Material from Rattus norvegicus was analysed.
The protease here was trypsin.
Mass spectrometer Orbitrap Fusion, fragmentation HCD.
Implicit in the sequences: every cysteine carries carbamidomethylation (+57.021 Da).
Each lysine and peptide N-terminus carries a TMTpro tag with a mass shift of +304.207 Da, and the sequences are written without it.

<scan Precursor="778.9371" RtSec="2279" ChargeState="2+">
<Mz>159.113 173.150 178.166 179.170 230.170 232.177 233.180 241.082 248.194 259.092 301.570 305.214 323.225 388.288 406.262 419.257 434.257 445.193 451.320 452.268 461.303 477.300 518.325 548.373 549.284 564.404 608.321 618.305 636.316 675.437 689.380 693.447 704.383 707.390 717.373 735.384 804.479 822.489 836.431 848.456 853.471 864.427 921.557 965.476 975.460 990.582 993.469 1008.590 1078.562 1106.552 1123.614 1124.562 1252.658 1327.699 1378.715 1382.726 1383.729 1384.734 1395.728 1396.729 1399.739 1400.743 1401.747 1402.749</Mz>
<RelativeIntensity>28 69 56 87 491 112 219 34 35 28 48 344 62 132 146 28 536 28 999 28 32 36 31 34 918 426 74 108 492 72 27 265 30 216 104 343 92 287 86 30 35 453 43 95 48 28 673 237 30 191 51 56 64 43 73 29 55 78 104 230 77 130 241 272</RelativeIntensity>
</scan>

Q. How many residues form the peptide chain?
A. Residues: 8.

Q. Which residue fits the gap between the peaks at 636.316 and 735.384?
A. Here the gap is 99.068, a match for valine (V) with its residue mass of 99.068.

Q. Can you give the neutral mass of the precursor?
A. Taking the proton mass 1.00728 off the m/z and then multiplying by 2 gives 1555.860 Da.

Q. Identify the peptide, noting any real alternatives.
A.
* EDSVEELK (0.99)

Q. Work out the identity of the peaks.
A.
| m/z | ion |
|---|---|
| 451.320 | y1 |
| 564.404 | y2 |
| 693.447 | y3 |
| 822.489 | y4 |
| 921.557 | y5 |
| 1008.590 | y6 |
| 1123.614 | y7 |
| 434.257 | b1 |
| 549.284 | b2 |
| 636.316 | b3 |
| 735.384 | b4 |
| 864.427 | b5 |
| 993.469 | b6 |
| 1106.552 | b7 |
| 675.437 | y3-H2O |
| 804.479 | y4-H2O |
| 990.582 | y6-H2O |
| 618.305 | b3-H2O |
| 717.373 | b4-H2O |
| 975.460 | b6-H2O |
| 406.262 | a1 |
| 608.321 | a3 |
| 707.390 | a4 |
| 836.431 | a5 |
| 965.476 | a6 |
| 1078.562 | a7 |
| 241.082 | int. EE-H2O |
| 259.092 | int. EE |
| 445.193 | int. SVEE |
| 305.214 | cleaved tag |